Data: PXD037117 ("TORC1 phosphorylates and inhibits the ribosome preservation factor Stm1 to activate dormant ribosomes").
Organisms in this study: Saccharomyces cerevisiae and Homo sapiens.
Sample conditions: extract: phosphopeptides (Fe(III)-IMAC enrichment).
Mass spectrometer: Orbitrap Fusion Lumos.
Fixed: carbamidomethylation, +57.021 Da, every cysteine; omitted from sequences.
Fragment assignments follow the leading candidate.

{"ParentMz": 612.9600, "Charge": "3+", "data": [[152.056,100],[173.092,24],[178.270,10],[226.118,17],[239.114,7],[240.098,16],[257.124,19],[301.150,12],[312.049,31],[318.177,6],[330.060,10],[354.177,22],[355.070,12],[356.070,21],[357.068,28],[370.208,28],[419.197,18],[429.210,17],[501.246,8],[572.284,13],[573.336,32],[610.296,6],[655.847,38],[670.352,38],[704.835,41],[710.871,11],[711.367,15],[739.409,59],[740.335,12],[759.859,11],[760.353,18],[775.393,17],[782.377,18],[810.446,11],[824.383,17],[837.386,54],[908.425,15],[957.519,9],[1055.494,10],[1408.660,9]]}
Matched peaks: {"y5": 573.336, "y6 +S(ph)": 740.335, "y7 +P": 837.386, "y7++": 419.197, "y8 +A": 908.425, "y9 +F": 1055.494, "y12 +PQQ": 1408.660, "y12++": 704.835, "b2 +TA": 173.092, "b3 +Q": 301.150, "b4 +Q": 429.210, "b7 +PQQ": 782.377, "y7-H3PO4": 739.409, "y7-H3PO4++": 370.208, "y8-H3PO4": 810.446, "y9-H3PO4": 957.519, "y12-H3PO4++": 655.847, "y13-H2O++": 759.859, "y13-NH3++": 760.353, "y14-NH3++": 824.383, "internal-QP": 226.118, "internal-QQ": 257.124, "internal-QQP": 354.177, "internal-PQQF": 501.246, "internal-PQQFA": 572.284}
ID: TAQQPQQFAPS(ph)PSNKK
Reliability: 95%
Calculated mass: 1835.8567 Da | Precursor mass error: +0.8 ppm | Intensity explained: 62% | Backbone bonds with an ion: 8 of 15 | Measured neutral mass: 1835.858 Da | Order not fixed by the main ion series: T1-A2, P5-Q7, P12-K16